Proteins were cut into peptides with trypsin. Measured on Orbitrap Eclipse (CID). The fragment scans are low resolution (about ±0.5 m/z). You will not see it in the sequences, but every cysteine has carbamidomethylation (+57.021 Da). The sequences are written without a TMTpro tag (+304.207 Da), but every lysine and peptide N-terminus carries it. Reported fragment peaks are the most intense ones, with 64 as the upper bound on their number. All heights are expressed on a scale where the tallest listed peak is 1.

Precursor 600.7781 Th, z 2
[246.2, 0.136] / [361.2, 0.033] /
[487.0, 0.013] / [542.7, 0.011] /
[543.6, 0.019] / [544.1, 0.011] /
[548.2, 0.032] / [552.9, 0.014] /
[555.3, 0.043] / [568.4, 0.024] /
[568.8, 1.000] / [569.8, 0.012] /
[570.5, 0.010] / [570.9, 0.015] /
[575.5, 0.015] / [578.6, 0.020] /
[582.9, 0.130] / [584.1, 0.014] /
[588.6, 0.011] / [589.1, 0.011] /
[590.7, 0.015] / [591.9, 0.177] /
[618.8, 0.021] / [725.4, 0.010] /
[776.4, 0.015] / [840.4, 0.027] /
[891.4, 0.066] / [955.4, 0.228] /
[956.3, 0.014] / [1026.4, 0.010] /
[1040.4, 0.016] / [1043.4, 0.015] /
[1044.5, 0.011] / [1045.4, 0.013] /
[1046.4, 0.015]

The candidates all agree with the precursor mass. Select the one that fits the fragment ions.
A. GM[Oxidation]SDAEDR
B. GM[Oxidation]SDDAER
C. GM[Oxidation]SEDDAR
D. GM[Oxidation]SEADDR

Answer: C (GM[Oxidation]SEDDAR).

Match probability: 99%
Fragment ions:
246.2 → y2
361.2 → y3
568.4 → a3
591.9 → p-H2O++
840.4 → b5
955.4 → b6
956.3 → b6 13C